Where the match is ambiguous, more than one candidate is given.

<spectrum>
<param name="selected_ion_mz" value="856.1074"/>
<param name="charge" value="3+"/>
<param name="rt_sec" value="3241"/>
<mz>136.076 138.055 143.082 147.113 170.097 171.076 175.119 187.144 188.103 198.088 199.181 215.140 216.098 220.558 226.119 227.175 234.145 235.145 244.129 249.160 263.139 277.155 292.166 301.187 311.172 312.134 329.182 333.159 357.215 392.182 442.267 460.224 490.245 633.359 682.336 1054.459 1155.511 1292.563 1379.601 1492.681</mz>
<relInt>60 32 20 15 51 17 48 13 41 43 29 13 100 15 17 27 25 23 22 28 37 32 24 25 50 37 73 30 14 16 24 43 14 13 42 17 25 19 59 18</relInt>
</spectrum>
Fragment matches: y1 +R (175.119), y5 (682.336), y8 +QED (1054.459), y9 +T (1155.511), y10 +H (1292.563), y11 +S (1379.601), y12 +I (1492.681), b2 +NT (216.098), b3 +L (329.182), b4 +I (442.267), y5-NH3 2+ (333.159), b2-H2O (198.088), b3-H2O (311.172), a2 (188.103), a3 (301.187), TL-CO internal (187.144), LI-CO internal (199.181), TL internal (215.140), LI internal (227.175), DK internal (244.129), IY-CO internal (249.160), IY internal (277.155), LDK internal (357.215), YLD internal (392.182), Imm-Y (136.076)
Top hit: NTLIIYLDKISHTQEDC[+57.0215]LSFR (99%)
PTMs: carbamidomethylation on C17
Chemical formula: C113H180N30O36S
Calculated monoisotopic mass: 2565.2897 Da
Intensity explained: 69%
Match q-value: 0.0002
Protein: Complement C3 (C3, A0A9L0RG95)
Residues: 1515-1535
Measured neutral mass: 2565.300 Da
Residues whose order the peaks leave open: N1-T2, I5-K9, Q14-D16, C17-F20

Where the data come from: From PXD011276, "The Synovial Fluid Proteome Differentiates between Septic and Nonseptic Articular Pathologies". The biological source of the sample is Equus caballus. Experimental condition: material: synovial fluid; health: osteochondrosis; extract: ProteoMiner low-abundance protein enrichment, on-bead tryptic digest. Proteolysis was carried out with trypsin. MS used: Q Exactive.